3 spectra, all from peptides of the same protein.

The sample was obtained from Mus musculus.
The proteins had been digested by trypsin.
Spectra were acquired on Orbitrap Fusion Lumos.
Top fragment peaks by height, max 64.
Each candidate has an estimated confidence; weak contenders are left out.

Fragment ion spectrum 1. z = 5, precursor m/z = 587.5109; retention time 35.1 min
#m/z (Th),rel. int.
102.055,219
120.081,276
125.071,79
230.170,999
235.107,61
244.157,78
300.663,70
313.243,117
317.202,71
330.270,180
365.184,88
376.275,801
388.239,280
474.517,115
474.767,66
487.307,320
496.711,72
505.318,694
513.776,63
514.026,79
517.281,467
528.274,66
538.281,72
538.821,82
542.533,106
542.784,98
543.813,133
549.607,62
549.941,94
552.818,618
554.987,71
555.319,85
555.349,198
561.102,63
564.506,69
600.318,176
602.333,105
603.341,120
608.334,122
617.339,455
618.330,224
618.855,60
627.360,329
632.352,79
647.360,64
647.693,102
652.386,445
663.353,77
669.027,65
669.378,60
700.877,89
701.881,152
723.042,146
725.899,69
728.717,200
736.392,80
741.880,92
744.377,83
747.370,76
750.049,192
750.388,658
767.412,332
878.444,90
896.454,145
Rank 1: (+229.16)-SAETEK(+229.16)EMANMK(+229.16)EDFEK(+229.16) (99%)
Marked peaks: 230.170 [intact tag] | 376.275 [y1] | 505.318 [y2] | 750.388 [y4-NH3] | 552.818 [b6^2] | 517.281 [b3] | 617.339 [b7^2] | 652.386 [y3] | 767.412 [y4] | 627.360 [y6^2] | 487.307 [y2-H2O] | 388.239 [b2] | 120.081 [Imm-F] | 618.330 [b4] | 102.055 [Imm-E] | 600.318 [b4-H2O] | 723.042 [b13^3] | 896.454 [y5] | 543.813 [b6-H2O^2] | 608.334 [b7-H2O^2] | 602.333 [K(+229.16)ED internal] | 878.444 [y5-H2O] | 244.157 [y2-H2O^2] | 747.370 [b5] | 317.202 [b1]

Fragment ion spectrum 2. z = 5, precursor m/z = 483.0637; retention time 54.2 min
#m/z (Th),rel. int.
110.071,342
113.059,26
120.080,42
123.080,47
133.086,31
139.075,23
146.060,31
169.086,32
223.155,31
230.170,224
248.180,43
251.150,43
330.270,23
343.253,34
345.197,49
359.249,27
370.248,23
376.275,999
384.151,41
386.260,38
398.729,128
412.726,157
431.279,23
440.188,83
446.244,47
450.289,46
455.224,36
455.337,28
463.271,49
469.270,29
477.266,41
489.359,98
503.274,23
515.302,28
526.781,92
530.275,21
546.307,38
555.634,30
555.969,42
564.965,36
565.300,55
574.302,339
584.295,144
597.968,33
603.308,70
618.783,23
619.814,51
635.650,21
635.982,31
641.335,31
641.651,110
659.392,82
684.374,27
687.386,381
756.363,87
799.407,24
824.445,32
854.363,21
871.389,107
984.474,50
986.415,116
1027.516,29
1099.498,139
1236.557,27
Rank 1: (+229.16)-DTQLHLDDALRGQDDLK(+229.16) (99%)
Marked peaks: 376.275 [y1] | 687.386 [b4] | 110.071 [Imm-H] | 574.302 [b3] | 230.170 [intact tag] | 412.726 [b5^2] | 584.295 [b8^2] | 641.651 [b15^3] | 489.359 [y2] | 526.781 [b7^2] | 659.392 [a4] | 603.308 [b14^3] | 565.300 [b13^3 isotope] | 619.814 [b9^2] | 345.197 [b1] | 446.244 [b2] | 251.150 [LH internal] | 546.307 [a3] | 564.965 [b13^3] | 824.445 [b5] | 223.155 [LH-CO internal] | 469.270 [b6^2] | 359.249 [y1-NH3] | 503.274 [b11^3]

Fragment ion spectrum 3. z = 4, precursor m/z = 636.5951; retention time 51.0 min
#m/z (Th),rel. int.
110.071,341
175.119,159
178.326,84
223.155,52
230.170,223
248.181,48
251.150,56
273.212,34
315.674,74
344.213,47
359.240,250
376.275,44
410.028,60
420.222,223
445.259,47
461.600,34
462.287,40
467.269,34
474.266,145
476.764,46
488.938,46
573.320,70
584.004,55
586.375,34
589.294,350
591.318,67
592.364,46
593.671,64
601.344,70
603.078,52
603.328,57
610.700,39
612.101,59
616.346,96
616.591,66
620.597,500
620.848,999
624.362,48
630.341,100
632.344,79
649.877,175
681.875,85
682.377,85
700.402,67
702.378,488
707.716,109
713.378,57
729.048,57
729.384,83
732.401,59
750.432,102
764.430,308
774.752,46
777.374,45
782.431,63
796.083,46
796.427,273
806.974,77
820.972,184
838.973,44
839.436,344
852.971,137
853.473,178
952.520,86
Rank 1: (+229.16)-NTQGM(+15.99)LK(+229.16)DTQLHLDDALR (99%)
Marked peaks: 620.848 [precursor-CH4SO^4 isotope] | 620.597 [precursor-CH4SO^4] | 702.378 [y6] | 589.294 [y5] | 839.436 [y7] | 110.071 [Imm-H] | 796.427 [b10^2] | 359.240 [y3] | 230.170 [intact tag] | 420.222 [y7^2] | 853.473 [b11^2 isotope] | 175.119 [y1] | 474.266 [y4] | 852.971 [b11^2] | 630.341 [b4] | 952.520 [y8] | 682.377 [b8^2 isotope] | 681.875 [b8^2] | 729.384 [b15^3 isotope] | 632.344 [precursor-NH3^4] | 573.320 [b3] | 591.318 [y10^2] | 732.401 [b9^2] | 713.378 [b5-CH4SO] | 729.048 [b15^3] | 251.150 [LH internal] | 223.155 [LH-CO internal] | 624.362 [b7^2] | 445.259 [b2] | 344.213 [b1] | 476.764 [y8^2] | 777.374 [b5] | 586.375 [LK(+229.16)D internal]

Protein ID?
Myosin-4 (Myh4, Q5SX39).